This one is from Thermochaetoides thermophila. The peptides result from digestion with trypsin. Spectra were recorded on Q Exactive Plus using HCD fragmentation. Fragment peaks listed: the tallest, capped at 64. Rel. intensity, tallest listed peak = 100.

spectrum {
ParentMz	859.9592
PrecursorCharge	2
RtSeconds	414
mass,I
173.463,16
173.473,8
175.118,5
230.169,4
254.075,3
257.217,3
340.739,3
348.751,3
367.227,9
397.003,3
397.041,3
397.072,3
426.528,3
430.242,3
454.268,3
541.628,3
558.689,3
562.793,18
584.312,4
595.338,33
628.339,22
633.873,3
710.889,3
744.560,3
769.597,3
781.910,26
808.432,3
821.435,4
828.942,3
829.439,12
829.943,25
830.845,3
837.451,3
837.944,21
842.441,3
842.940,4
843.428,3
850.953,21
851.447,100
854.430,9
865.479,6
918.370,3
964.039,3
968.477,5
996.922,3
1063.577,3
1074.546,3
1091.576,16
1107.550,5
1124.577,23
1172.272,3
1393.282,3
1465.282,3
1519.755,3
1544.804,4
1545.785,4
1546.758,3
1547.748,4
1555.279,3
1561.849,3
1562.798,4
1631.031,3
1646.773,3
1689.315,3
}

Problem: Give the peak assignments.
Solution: 175.118 y(1) | 430.242 y(4) | 628.339 y(6) | 854.430 y(8) | 1124.577 y(10) | 562.793 y(10)++ | 367.227 b(1) | 595.338 b(3) | 865.479 b(5) | 1091.576 b(7) | 1544.804 b(12) | 1107.550 y(10)-NH3 | 1074.546 b(7)-NH3 | 1063.577 a(7) | 850.953 precursor-H2O++ | 851.447 precursor-NH3++ | 230.169 tag ion

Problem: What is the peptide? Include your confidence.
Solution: (tmt)-HIDNRPEPTPTGR [confident]